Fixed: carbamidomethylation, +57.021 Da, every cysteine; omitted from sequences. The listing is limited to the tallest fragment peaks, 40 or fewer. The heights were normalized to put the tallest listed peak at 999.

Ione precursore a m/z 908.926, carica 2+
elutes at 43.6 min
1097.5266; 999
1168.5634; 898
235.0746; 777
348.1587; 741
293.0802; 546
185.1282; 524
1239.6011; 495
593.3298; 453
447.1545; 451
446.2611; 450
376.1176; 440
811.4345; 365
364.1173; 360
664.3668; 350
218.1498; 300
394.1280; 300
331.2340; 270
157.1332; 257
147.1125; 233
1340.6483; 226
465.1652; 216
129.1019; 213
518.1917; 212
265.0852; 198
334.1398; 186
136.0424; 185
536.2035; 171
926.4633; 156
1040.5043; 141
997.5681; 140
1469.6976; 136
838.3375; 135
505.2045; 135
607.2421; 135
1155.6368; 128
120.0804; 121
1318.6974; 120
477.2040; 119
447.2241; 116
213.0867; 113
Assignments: 147.11 is y1 +K, 218.15 is y2 +A, 331.23 is y3 +L, 446.26 is y4 +D, 593.33 is y5 +F, 664.37 is y6 +A, 811.43 is y7 +F, 926.46 is y8 +D, 1040.50 is y9 +N, 1097.53 is y10 +G, 1168.56 is y11 +A, 1239.60 is y12 +A, 1340.65 is y13 +T, 1469.70 is y14 +E, 185.13 is b2 +IA, 348.16 is b3 +M[Dioxidation], 477.20 is b4 +E, 129.10 is y1-H2O, 157.13 is a2, 235.07 is internal AM[Dioxidation], 265.09 is internal M[Dioxidation]E-CO, 293.08 is internal M[Dioxidation]E, 334.14 is internal DFA, 364.12 is internal AM[Dioxidation]E, 376.12 is internal M[Dioxidation]ET-H2O, 394.13 is internal M[Dioxidation]ET, 447.22 is internal AFDL, 465.17 is internal AM[Dioxidation]ET, 120.08 is F immonium
Best candidate: IAM[Dioxidation]ETAAGNDFAFDLAK
Chance of being right: 0.90
Close rivals: none
Modified residues: dioxidation on M3; Formula: C79H121N19O28S; Explained intensity: 85%; Precursor neutral mass: 1815.837 Da

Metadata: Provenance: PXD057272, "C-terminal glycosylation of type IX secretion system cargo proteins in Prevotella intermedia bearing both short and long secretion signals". The sample was prepared from Prevotella intermedia ATCC 25611 = DSM 20706. Conditions of this sample: strain: ATCC 25611; medium: brain-heart infusion and tryptic soy broth with hemin, vitamin K and cysteine; time: 24 h growth. The proteins were cleaved with trypsin. The instrument in this experiment was Orbitrap Fusion Lumos.